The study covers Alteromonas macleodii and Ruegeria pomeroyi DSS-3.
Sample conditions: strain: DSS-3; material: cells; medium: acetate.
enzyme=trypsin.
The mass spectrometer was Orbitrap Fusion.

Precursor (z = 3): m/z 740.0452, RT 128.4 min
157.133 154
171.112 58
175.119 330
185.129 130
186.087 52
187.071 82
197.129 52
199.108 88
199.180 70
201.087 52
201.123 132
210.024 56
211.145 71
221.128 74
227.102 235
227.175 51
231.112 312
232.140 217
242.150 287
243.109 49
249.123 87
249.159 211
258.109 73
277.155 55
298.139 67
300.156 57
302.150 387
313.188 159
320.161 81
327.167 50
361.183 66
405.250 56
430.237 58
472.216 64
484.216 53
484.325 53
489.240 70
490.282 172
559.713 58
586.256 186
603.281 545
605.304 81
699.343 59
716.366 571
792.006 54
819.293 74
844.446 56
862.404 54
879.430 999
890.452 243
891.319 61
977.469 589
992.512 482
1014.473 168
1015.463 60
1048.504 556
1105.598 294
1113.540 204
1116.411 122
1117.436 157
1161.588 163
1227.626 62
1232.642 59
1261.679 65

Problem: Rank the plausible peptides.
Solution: GALAQMGAEGAGVLLYLNQEGR, probability 99%

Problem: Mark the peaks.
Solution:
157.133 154 internal-AL-CO
171.112 58 ?
175.119 330 y1
185.129 130 internal-AL
186.087 52 internal-GAG
187.071 82 internal-EG
197.129 52 ?
199.108 88 ?
199.180 70 internal-LL-CO
201.087 52 internal-AE
201.123 132 ?
210.024 56 ?
211.145 71 ?
221.128 74 ?
227.102 235 ?
227.175 51 internal-LL
231.112 312 ?
232.140 217 y2
242.150 287 b3
243.109 49 internal-NQ
249.123 87 ?
249.159 211 internal-LY-CO
258.109 73 internal-QE
277.155 55 internal-LY
298.139 67 ?
300.156 57 ?
302.150 387 y5²⁺
313.188 159 b4
320.161 81 ?
327.167 50 ?
361.183 66 y3
405.250 56 ?
430.237 58 ?
472.216 64 y4-NH3
484.216 53 ?
484.325 53 ?
489.240 70 y4
490.282 172 ?
559.713 58 ?
586.256 186 y5-NH3
603.281 545 y5
605.304 81 ?
699.343 59 y6-NH3
716.366 571 y6
792.006 54 ?
819.293 74 ?
844.446 56 ?
862.404 54 y7-NH3
879.430 999 y7
890.452 243 ?
891.319 61 ?
977.469 589 ?
992.512 482 y8
1014.473 168 b12
1015.463 60 ?
1048.504 556 ?
1105.598 294 y9
1113.540 204 b13
1116.411 122 ?
1117.436 157 ?
1161.588 163 ?
1227.626 62 ?
1232.642 59 ?
1261.679 65 y11

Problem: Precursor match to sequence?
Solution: A theoretical m/z of 740.0477 puts the error at -3.3 ppm.

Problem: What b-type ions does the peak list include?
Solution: b3, b4, b12 and b13.

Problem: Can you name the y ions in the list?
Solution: y1, y2, y3, y4, y5, y6, y7, y8, y9 and y11.